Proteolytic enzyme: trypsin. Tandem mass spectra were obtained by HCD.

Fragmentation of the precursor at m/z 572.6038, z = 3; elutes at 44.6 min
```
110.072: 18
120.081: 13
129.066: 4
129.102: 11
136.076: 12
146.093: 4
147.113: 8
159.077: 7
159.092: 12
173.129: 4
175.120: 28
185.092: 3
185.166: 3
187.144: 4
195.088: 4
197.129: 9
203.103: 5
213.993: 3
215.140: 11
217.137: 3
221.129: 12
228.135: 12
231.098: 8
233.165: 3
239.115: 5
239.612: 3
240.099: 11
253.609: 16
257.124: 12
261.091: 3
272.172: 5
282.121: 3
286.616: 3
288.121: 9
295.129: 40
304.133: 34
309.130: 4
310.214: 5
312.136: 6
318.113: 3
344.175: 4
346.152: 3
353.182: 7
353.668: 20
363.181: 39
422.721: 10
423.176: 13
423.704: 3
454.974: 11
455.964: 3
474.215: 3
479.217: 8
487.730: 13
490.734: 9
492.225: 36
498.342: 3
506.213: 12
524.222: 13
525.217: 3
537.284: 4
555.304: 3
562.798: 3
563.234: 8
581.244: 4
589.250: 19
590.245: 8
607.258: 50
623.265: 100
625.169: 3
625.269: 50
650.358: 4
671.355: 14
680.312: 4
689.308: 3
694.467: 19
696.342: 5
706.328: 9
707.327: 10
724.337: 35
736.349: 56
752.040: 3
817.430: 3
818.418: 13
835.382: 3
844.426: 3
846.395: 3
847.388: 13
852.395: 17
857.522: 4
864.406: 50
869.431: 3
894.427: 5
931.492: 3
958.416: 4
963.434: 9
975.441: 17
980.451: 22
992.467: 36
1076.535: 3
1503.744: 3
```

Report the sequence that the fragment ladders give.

The precursor has m/z 572.6038 and charge 3+, which gives a neutral mass of 1714.790 Da.

Here is the y series, read from the C-terminus and starting from water plus a proton (19.018):
y1 175.120: +156.102 = R
y3 363.181: +188.061 = a mass that would fit G + M, or S + T
y4 492.225: +129.044 = E
y5 623.265: +131.040 = M
y6 736.349: +113.084 = L/I
y7 864.406: +128.057 = Q
y8 992.467: +128.061 = Q
Mass difference, last y ion to MH+: 723.33 = an unassigned stretch

b series, read from the N-terminus, beginning at a proton (1.007):
b2 195.088: +194.081 = a mass that would fit G + H
b3 309.130: +114.042 = N
b4 423.176: +114.046 = N
b5 524.222: +101.046 = T
b6 625.269: +101.047 = T
b7 724.337: +99.068 = V
b8 852.395: +128.058 = Q
b9 980.451: +128.056 = Q

The steps fix <gap 194.081>NNTTVQQLME<gap 188.061>R, where a mass stands for residues that they leave open. L is written for L/I.

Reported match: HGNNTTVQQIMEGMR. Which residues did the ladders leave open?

HG accounts for the 194.081 gap (calc. 194.080).
GM accounts for the 188.061 gap (calc. 188.062).
Whole peptide: calculated 1714.788 Da, measured 1714.790.

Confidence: secure
Identified fragments: 175.12 y1+ +R, 363.18 y3+ +GM, 492.23 y4+ +E, 623.27 y5+ +M, 312.14 y5++, 736.35 y6+ +I, 864.41 y7+ +Q, 992.47 y8+ +Q, 195.09 b2+ +HG, 309.13 b3+ +N, 423.18 b4+ +N, 524.22 b5+ +T, 625.27 b6+ +T, 724.34 b7+ +V, 852.40 b8+ +Q, 980.45 b9+ +Q, 490.73 b9++, 346.15 y3-NH3+, 474.22 y4-H2O+, 846.40 y7-H2O+, 847.39 y7-NH3+, 423.70 y7-H2O++, 975.44 y8-NH3+, 487.73 y8-H2O++, 506.21 b5-H2O+, 253.61 b5-H2O++, 607.26 b6-H2O+, 304.13 b6-H2O++, 706.33 b7-H2O+, 353.67 b7-H2O++, 963.43 b9-NH3+, 696.34 a7+, 185.09 internal TT-H2O, 203.10 internal TT, 228.14 internal VQ, 257.12 internal QQ, 261.09 internal ME, 318.11 internal MEG, 110.07 H immonium